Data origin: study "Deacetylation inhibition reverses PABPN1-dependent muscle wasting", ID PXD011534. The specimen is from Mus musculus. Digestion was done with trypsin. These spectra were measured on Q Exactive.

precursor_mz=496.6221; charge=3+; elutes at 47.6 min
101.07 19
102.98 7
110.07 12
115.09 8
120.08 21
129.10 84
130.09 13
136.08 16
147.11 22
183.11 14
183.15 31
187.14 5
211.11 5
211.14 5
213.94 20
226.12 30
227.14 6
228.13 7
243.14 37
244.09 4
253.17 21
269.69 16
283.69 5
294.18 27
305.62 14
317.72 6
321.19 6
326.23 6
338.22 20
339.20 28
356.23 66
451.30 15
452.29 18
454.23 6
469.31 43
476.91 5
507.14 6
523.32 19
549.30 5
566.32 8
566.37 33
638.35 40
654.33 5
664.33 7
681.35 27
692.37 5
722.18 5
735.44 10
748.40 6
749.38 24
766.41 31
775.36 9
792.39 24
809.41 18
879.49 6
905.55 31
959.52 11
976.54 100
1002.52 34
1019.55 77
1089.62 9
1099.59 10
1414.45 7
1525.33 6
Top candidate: LNKIPIQDTK[Carbamyl]FK (confidence 0.80)
Neutral mass: 1486.844 Da
Peak assignments: 101.07 -> imm. Q, 120.08 -> imm. F, 129.10 -> y1-H2O+, 130.09 -> y1-NH3+, 147.11 -> y1+, 183.15 -> IP-CO internal, 211.11 -> b2-NH3+, 211.14 -> IP internal, 228.13 -> b2+, 243.14 -> NK internal, 244.09 -> QD internal, 283.69 -> b5++, 294.18 -> y2+, 338.22 -> b3-H2O+, 339.20 -> b3-NH3+, 356.23 -> b3+, 451.30 -> b4-H2O+, 452.29 -> b4-NH3+, 454.23 -> PIQD internal, 469.31 -> b4+, 549.30 -> y4-NH3+, 566.32 -> y4+, 566.37 -> b5+, 664.33 -> y5-NH3+, 681.35 -> y5+, 792.39 -> y6-NH3+, 809.41 -> y6+, 1002.52 -> y8-NH3+, 1019.55 -> y8+